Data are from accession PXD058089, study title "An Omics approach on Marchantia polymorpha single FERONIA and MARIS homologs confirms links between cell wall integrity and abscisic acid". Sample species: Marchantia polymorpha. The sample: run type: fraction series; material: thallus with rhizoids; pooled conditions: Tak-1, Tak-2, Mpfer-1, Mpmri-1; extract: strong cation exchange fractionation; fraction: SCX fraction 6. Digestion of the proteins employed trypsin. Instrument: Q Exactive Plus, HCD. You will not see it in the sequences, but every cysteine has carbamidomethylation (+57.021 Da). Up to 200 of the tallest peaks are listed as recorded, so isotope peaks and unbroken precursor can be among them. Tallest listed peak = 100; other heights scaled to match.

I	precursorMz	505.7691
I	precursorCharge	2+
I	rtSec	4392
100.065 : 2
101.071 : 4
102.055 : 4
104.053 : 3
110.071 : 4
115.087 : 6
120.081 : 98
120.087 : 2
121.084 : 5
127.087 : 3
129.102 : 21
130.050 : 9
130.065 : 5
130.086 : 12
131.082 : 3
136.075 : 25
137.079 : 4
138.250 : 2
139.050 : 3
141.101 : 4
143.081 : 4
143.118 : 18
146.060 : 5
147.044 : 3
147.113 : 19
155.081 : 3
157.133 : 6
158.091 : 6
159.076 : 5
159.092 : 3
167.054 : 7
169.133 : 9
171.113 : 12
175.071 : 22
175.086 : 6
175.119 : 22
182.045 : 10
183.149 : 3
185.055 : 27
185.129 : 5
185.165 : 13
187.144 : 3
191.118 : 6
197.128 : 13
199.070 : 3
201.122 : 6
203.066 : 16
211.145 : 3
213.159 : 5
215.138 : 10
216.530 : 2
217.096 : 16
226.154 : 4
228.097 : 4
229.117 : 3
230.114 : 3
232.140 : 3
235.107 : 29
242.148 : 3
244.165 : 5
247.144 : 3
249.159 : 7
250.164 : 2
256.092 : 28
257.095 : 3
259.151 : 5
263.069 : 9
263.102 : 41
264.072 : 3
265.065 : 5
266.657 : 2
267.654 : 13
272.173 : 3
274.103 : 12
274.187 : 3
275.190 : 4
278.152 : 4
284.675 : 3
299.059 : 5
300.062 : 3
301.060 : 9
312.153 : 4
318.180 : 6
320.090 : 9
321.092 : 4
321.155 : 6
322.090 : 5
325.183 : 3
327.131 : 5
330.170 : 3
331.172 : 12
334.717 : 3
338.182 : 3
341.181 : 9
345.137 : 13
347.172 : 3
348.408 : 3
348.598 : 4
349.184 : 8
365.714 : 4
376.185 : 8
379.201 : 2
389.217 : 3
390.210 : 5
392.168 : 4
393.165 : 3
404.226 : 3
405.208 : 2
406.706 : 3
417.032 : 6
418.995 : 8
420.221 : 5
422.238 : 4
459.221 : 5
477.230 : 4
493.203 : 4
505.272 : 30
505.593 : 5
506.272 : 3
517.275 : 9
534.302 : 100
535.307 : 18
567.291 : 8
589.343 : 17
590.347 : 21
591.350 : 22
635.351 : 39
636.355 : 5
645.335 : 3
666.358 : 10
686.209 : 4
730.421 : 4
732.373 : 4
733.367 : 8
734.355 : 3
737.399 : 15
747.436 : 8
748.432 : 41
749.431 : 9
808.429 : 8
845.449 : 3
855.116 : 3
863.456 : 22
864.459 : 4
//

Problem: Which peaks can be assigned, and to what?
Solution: y1 +R 175.119; y2 +Y 338.182; y4 +PV 534.302; y4²⁺ 267.654; y5 +T 635.351; y5²⁺ 318.180; y6 +L 748.432; y7 +D 863.456; b2 +FD 263.102; b3 +L 376.185; b4 +T 477.230; y1-NH3 158.091; y2-NH3 321.155; y3-NH3 420.221; y4-NH3 517.275; y6-H2O 730.421; y6-H2O²⁺ 365.714; y7-H2O 845.449; b4-H2O 459.221; a2 235.107; internal PV-CO 169.133; internal LT-CO 187.144; internal PV 197.128; internal DL-CO 201.122; internal LT 215.138; internal DL 229.117; F immonium 120.081; Y immonium 136.075; F immonium isotope 121.084; Y immonium isotope 137.079; y4 isotope 535.307; y5 isotope 636.355; y6 isotope 749.431; y7 isotope 864.459

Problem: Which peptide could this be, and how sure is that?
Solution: FDLTPVYR
Certainty: 0.99